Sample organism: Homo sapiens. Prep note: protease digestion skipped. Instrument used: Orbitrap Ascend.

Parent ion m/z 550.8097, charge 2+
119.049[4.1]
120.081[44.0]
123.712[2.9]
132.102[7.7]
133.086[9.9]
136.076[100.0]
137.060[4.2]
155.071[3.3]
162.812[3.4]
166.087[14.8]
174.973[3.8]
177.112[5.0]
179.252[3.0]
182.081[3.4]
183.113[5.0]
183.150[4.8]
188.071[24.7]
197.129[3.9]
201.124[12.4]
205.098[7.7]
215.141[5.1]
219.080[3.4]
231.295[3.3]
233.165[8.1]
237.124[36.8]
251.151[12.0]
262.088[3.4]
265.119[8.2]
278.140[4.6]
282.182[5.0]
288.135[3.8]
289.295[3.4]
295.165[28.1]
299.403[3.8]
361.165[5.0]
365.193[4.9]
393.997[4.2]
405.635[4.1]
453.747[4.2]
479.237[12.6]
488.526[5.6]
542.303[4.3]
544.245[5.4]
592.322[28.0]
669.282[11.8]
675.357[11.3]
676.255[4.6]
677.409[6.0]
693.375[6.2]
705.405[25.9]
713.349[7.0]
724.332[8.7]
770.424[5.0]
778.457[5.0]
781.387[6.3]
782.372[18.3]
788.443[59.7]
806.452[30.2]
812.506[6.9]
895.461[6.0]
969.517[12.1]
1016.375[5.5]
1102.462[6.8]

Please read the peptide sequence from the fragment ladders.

The 2+ precursor at m/z 550.8097 corresponds to a neutral mass of 1099.605 Da.

For the b series, read from the N-terminus and start from a proton (1.007):
b2 251.151: +250.144 = tentatively H + L/I, order unknown
b3 365.193: +114.042 = N
b4 479.237: +114.044 = N
b5 592.322: +113.085 = L/I
b6 705.405: +113.083 = L/I
b7 806.452: +101.047 = T
b8 969.517: +163.065 = Y
Going from the last b ion to the whole peptide (MH+ minus water): 113.08 = L/I

Together the steps give <gap 250.144>NNLLTYL, with each open stretch written as its mass. L is written for L/I.

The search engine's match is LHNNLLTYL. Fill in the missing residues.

Gap 250.144 -> LH (250.143)
Calculated mass 1099.603 Da; observed 1099.605 Da.

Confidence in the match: almost certain, 99%
Marked peaks:
132.102: y(1)
136.076: immonium Y
197.129: internal-LT-H2O
215.141: internal-LT
237.124: internal-TY-CO
251.151: b(2)
265.119: internal-TY
295.165: y(2)
365.193: b(3)
479.237: b(4)
592.322: b(5)
677.409: a(6)
705.405: b(6)
778.457: a(7)
788.443: b(7)-H2O
806.452: b(7)
969.517: b(8)